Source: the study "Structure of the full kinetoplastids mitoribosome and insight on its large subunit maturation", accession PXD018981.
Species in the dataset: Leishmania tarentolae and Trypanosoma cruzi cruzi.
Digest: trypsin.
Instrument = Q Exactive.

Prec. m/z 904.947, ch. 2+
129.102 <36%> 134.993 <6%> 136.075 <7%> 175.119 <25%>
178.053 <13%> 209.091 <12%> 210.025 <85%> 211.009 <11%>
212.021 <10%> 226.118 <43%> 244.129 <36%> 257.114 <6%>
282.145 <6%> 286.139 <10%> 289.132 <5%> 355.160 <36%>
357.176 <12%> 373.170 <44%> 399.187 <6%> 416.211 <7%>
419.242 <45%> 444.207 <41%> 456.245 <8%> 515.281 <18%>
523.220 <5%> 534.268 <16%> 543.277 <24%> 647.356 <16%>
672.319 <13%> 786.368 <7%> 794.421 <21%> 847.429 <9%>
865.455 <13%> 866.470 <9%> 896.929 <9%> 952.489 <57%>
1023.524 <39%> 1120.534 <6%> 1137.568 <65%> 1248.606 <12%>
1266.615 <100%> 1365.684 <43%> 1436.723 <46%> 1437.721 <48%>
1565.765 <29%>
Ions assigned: y1 (175.119); y3 (419.242); y4 (534.268); y5 (647.356); y6 (794.421); y7 (865.455); y8 (952.489); y9 (1023.524); y10 (1137.568); y11 (1266.615); y12 (1365.684); y13 (1436.723); y14 (1565.765); y15 2+ (847.429); b2 (244.129); b3 (373.170); b4 (444.207); b5 (543.277); b6 (672.319); b7 (786.368); y2-NH3 (289.132); y10-NH3 (1120.534); y11-H2O (1248.606); b2-H2O (226.118); b3-H2O (355.160); a4 (416.211); a5 (515.281); y13 isotope (1437.721)
Suggested sequence: DKEAVENASAFLDLMR
Match probability: 99%
Matched intensity: 77%
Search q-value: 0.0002